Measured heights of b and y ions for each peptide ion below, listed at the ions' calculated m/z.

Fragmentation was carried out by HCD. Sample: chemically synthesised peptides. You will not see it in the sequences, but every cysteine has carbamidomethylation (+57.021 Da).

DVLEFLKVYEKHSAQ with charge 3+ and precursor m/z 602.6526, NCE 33
{"mz": 147.076, "i": 42}(y1)  {"mz": 215.103, "i": 100}(b2)  {"mz": 218.114, "i": 8}(y2)  {"mz": 285.653, "i": 1}(y5²⁺)  {"mz": 305.146, "i": 6}(y3)
{"mz": 328.187, "i": 15}(b3)  {"mz": 431.706, "i": 4}(y7²⁺)  {"mz": 442.204, "i": 21}(y4)  {"mz": 457.229, "i": 6}(b4)  {"mz": 481.241, "i": 2}(y8²⁺)
{"mz": 545.288, "i": 16}(y9²⁺)  {"mz": 570.299, "i": 13}(y5)  {"mz": 601.830, "i": 15}(y10²⁺)  {"mz": 604.298, "i": 3}(b5)  {"mz": 675.364, "i": 43}(y11²⁺)
{"mz": 699.342, "i": 10}(y6)  {"mz": 717.382, "i": 2}(b6)  {"mz": 739.886, "i": 53}(y12²⁺)  {"mz": 796.428, "i": 86}(y13²⁺)  {"mz": 830.441, "i": 2}(b14²⁺)
{"mz": 862.405, "i": 20}(y7)  {"mz": 944.545, "i": 2}(b8)  {"mz": 961.474, "i": 17}(y8)  {"mz": 1089.569, "i": 8}(y9)  {"mz": 1202.653, "i": 1}(y10)

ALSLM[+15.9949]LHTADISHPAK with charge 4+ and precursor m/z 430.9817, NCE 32
{"mz": 147.113, "i": 20}(y1)  {"mz": 158.105, "i": 2}(y3²⁺)  {"mz": 185.128, "i": 31}(b2)  {"mz": 218.150, "i": 14}(y2)  {"mz": 226.634, "i": 4}(y4²⁺)
{"mz": 270.150, "i": 4}(y5²⁺)  {"mz": 272.160, "i": 2}(b3)  {"mz": 315.203, "i": 100}(y3)  {"mz": 326.692, "i": 6}(y6²⁺)  {"mz": 359.521, "i": 2}(y10³⁺)
{"mz": 384.206, "i": 1}(y7²⁺)  {"mz": 419.725, "i": 2}(y8²⁺)  {"mz": 446.227, "i": 3}(y12³⁺)  {"mz": 452.262, "i": 9}(y4)  {"mz": 470.248, "i": 3}(y9²⁺)
{"mz": 483.922, "i": 5}(y13³⁺)  {"mz": 512.933, "i": 4}(y14³⁺)  {"mz": 538.778, "i": 32}(y10²⁺)  {"mz": 539.294, "i": 36}(y5)  {"mz": 595.320, "i": 12}(y11²⁺)
{"mz": 652.378, "i": 13}(y6)  {"mz": 668.838, "i": 43}(y12²⁺)  {"mz": 725.380, "i": 7}(y13²⁺)  {"mz": 752.385, "i": 1}(b14²⁺)  {"mz": 767.405, "i": 18}(y7)
{"mz": 768.896, "i": 4}(y14²⁺)  {"mz": 838.442, "i": 16}(y8)  {"mz": 939.489, "i": 26}(y9)  {"mz": 1076.548, "i": 8}(y10)  {"mz": 1189.632, "i": 2}(y11)

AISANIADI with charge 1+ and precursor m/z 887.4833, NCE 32
{"mz": 132.102, "i": 2}(y1)  {"mz": 185.128, "i": 51}(b2)  {"mz": 247.129, "i": 12}(y2)  {"mz": 272.160, "i": 37}(b3)  {"mz": 318.166, "i": 9}(y3)
{"mz": 343.198, "i": 20}(b4)  {"mz": 457.241, "i": 100}(b5)  {"mz": 570.325, "i": 43}(b6)  {"mz": 641.362, "i": 5}(b7)  {"mz": 756.389, "i": 3}(b8)

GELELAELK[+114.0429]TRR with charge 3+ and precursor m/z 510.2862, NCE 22
{"mz": 187.071, "i": 22}(b2)  {"mz": 300.155, "i": 7}(b3)  {"mz": 394.248, "i": 1}(y5²⁺)  {"mz": 429.198, "i": 4}(b4)  {"mz": 458.770, "i": 5}(y6²⁺)
{"mz": 494.288, "i": 24}(y7²⁺)  {"mz": 542.282, "i": 2}(b5)  {"mz": 550.830, "i": 45}(y8²⁺)  {"mz": 615.352, "i": 67}(y9²⁺)  {"mz": 671.894, "i": 100}(y10²⁺)

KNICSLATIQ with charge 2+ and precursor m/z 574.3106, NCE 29
{"mz": 147.076, "i": 100}(y1)  {"mz": 260.160, "i": 22}(y2)  {"mz": 356.229, "i": 4}(b3)  {"mz": 358.692, "i": 2}(b6²⁺)  {"mz": 361.208, "i": 3}(y3)
{"mz": 394.210, "i": 2}(b7²⁺)  {"mz": 432.245, "i": 2}(y4)  {"mz": 444.734, "i": 5}(b8²⁺)  {"mz": 501.276, "i": 1}(b9²⁺)  {"mz": 516.260, "i": 4}(b4)
{"mz": 603.292, "i": 4}(b5)  {"mz": 716.376, "i": 10}(b6)  {"mz": 787.413, "i": 15}(b7)  {"mz": 888.461, "i": 28}(b8)  {"mz": 1001.545, "i": 21}(b9)